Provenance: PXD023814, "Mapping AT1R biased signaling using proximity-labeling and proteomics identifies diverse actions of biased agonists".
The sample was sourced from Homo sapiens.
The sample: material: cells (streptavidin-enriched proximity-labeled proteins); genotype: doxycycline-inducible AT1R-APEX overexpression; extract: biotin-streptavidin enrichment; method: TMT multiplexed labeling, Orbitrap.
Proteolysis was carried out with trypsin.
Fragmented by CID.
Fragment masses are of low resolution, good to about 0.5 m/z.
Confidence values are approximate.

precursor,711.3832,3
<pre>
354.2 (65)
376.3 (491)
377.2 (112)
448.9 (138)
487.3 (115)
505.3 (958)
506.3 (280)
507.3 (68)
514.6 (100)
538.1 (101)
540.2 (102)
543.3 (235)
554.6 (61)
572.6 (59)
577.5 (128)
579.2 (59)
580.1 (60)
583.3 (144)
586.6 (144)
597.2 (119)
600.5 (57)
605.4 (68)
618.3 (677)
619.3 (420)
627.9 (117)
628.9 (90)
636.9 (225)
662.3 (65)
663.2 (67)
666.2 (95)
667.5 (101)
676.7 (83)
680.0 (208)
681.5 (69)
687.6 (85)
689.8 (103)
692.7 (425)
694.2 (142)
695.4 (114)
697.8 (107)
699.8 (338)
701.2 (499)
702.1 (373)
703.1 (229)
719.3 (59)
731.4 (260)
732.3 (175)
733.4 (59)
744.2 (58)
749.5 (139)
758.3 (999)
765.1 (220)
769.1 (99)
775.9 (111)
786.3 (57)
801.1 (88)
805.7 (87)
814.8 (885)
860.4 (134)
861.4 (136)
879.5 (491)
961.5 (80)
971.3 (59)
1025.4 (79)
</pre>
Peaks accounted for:
y1	376.3
y1 isotope	377.2
b6^2+	448.9
y2	505.3
y2 isotope	506.3
b3	543.3
y3	618.3
b10-18^2+	627.9
b10^2+	636.9
b4-18	662.3
b11^2+	701.2
y4	731.4
b12^2+	758.3
y12-18^2+	786.3
b13^2+	814.8
y5	860.4
y6	961.5
Potential peptides:
1. [+229.1629]-LEAHSEMGSTEILEK[+229.1629], very strong
Modified residues: a TMT 6/10/11-plex tag on the N-terminus and a TMT 6/10/11-plex tag on K15
Precursor error: +1.9 ppm
Matched intensity: 49%
Bonds covered: 8 of 14
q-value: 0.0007
Source protein: PH and SEC7 domain-containing protein 3 (PSD3, Q9NYI0)
Location: 554-568
Organism: Homo sapiens
Precursor neutral mass: 2131.128 Da
Stretches of unproven order: L1-A3, H4-E6, M7-S9